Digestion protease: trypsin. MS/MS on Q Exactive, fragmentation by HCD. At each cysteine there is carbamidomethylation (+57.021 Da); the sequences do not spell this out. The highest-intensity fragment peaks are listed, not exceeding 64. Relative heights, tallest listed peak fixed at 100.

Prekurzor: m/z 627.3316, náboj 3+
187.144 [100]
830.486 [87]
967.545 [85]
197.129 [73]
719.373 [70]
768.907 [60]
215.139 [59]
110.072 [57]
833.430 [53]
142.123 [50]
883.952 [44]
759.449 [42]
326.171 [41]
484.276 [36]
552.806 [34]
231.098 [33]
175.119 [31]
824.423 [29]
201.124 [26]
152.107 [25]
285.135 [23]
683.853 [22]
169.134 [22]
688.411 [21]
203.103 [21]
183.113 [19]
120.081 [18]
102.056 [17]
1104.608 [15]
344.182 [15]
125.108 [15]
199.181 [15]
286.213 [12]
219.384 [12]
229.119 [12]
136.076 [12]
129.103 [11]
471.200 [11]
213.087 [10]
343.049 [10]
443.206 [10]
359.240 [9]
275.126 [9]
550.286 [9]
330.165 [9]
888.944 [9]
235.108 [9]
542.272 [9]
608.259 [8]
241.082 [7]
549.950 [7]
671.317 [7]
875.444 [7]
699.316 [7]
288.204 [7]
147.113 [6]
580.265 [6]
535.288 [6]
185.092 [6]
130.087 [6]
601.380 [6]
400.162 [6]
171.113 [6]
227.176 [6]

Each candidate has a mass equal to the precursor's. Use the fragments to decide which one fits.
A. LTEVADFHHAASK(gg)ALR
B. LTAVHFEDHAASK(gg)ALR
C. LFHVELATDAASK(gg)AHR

Answer A: LTEVADFHHAASK(gg)ALR.

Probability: 99%
Peak annotations:
175.12	y1
288.20	y2
359.24	y3
601.38	y4
688.41	y5
759.45	y6
830.49	y7
967.55	y8
484.28	y8 2+
1104.61	y9
552.81	y9 2+
683.85	y11 2+
719.37	y12 2+
768.91	y13 2+
833.43	y14 2+
883.95	y15 2+
215.14	b2
344.18	b3
824.42	y14-H2O 2+
875.44	y15-NH3 2+
197.13	b2-H2O
326.17	b3-H2O
187.14	a2
171.11	int VA
201.12	int EV-CO
203.10	int TE-CO
213.09	int TE-H2O
229.12	int EV
231.10	int TE
275.13	int HH
285.14	int FH
330.17	int TEV
400.16	int DFH
471.20	int ADFH
102.06	immonium E
110.07	immonium H
120.08	immonium F